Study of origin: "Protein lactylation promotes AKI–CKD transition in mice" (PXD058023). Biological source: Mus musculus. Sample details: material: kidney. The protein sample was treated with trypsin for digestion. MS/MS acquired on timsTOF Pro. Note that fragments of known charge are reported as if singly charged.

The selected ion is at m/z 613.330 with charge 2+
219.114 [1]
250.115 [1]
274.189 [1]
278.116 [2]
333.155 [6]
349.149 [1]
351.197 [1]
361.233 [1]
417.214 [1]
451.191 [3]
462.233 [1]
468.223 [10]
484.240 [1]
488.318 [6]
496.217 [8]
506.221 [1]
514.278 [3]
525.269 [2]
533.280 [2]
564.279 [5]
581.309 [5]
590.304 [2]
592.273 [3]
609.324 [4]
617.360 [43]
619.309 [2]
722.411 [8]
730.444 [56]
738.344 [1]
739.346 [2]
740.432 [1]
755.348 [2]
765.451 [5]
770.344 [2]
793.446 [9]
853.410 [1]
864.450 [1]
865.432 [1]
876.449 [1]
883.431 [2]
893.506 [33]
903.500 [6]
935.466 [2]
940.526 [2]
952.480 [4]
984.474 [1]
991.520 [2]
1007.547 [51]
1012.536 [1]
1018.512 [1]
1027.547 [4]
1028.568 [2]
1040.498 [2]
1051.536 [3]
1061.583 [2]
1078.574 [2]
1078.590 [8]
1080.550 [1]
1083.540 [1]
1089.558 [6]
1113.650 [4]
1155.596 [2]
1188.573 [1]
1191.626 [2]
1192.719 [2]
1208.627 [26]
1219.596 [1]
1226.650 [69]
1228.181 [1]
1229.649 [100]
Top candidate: FANYIEK(+86.04)VR [highly likely]
PTMs: hydroxyisobutyrylation on K7 | Molecular formula: C57H88N14O16 | Monoisotopic mass: 1224.6503 Da | Share of listed intensity explained: 43% | Bond coverage: 8 of 8 | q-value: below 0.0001 | Organism: Mus musculus | Residues the ladder does not order: none
Fragment matches:
274.189: y(2)
488.318: y(3)
617.360: y(4)
730.444: y(5)
893.506: y(6)
1007.547: y(7)
1078.590: y(8)
219.114: b(2)
333.155: b(3)
496.217: b(4)
738.344: b(6)
952.480: b(7)
1051.536: b(8)
592.273: b(5)-NH3
468.223: b(7)-NH3 2+
349.149: int(ANY)
462.233: int(ANYI)